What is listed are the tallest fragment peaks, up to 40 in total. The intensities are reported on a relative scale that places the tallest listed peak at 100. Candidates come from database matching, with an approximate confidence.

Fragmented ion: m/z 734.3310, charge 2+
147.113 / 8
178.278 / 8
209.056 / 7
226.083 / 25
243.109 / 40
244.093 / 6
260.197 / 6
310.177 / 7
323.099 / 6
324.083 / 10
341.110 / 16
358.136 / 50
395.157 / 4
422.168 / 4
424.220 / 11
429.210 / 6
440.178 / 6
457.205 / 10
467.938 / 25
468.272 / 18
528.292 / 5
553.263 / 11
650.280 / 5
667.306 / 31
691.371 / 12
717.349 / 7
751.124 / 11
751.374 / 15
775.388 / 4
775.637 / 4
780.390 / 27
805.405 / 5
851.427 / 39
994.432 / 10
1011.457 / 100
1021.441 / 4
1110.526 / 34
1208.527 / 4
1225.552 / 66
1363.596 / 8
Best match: NQDVC(cam)ALNENYK (confident)
Monoisotopic mass: 1466.6460 Da | Matched intensity: 76% | Bond coverage: 10 of 11 | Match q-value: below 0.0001 | Source protein: Breast cancer type 2 susceptibility protein (BRCA2, P51587) | Neutral mass: 1466.647 Da | Residues the ladder does not order: N1-Q2
Peaks accounted for: y1 at 147.113, b2-NH3 at 226.083, b2 at 243.109, int(QD) at 244.093, y2 at 310.177, b3-NH3 at 341.110, b3 at 358.136, y3 at 424.220, a4 at 429.210, b4-NH3 at 440.178, b4 at 457.205, y4 at 553.263, y5-NH3 at 650.280, y5 at 667.306, y6 at 780.390, y7 at 851.427, y8-NH3 at 994.432, y8 at 1011.457, y9 at 1110.526, y10-NH3 at 1208.527, y10 at 1225.552

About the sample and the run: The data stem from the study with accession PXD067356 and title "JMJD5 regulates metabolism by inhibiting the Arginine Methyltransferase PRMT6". The study's record names Homo sapiens and Mus musculus. The peptides come from proteins digested with trypsin. Acquired on Orbitrap Fusion Lumos with HCD.